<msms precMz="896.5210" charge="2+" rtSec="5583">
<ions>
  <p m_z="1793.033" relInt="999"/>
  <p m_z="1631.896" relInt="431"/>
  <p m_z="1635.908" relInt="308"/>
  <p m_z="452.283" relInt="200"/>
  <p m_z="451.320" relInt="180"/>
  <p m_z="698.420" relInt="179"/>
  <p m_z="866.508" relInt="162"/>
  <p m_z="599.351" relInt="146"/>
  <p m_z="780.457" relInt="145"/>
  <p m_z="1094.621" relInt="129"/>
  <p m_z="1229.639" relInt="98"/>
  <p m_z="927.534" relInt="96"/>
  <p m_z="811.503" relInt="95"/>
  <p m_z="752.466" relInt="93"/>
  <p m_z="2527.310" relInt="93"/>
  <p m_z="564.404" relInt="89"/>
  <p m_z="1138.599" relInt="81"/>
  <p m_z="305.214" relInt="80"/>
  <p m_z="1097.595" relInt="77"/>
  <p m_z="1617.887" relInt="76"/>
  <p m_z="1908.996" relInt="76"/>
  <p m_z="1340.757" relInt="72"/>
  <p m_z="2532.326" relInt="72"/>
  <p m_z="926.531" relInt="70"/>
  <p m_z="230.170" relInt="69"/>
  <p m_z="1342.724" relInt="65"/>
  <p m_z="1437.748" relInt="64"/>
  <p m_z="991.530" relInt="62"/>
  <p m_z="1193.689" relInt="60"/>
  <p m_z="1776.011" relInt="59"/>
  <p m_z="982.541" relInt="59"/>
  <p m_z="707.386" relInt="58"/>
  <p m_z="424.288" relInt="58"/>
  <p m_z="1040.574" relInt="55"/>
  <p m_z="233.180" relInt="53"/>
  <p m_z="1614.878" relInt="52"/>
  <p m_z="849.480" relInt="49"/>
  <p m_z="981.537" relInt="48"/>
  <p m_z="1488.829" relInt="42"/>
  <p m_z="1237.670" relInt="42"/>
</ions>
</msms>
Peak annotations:
* 451.320 = y1 +K(+304.21)
* 564.404 = y2 +L
* 752.466 = y4 +GM
* 866.508 = y5 +N
* 981.537 = y6 +D
* 1094.621 = y7 +L
* 1193.689 = y8 +V
* 1340.757 = y9 +F
* 452.283 = b1 +(+304.21)-F
* 599.351 = b2 +F
* 698.420 = b3 +V
* 811.503 = b4 +L
* 926.531 = b5 +D
* 1040.574 = b6 +N
* 1097.595 = b7 +G
* 849.480 = y5-NH3
* 424.288 = a1
* 305.214 = intact tag
* 982.541 = y6 M+1
Best hit: (+304.21)-FFVLDNGMLK(+304.21) - 99%
Molecular formula: C72[13C]14H136N14[15N]4O20S
Matched intensity: 38%
Bonds covered: 9 of 9
Source protein: Oxysterol-binding protein (Osbpl6, A6HMH4)
Neutral mass: 1791.027 Da
Order not fixed by the main ion series: none

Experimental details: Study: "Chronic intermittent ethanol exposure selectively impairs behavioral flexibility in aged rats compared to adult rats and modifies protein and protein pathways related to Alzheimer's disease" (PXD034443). Species of origin: Rattus norvegicus. Recorded for this sample: material: hippocampus; time: aged (70 weeks old at start); tmt mix: ethanol gavage and water gavage rats; fraction: 21. For digestion, trypsin was used. Spectra from Q Exactive HF.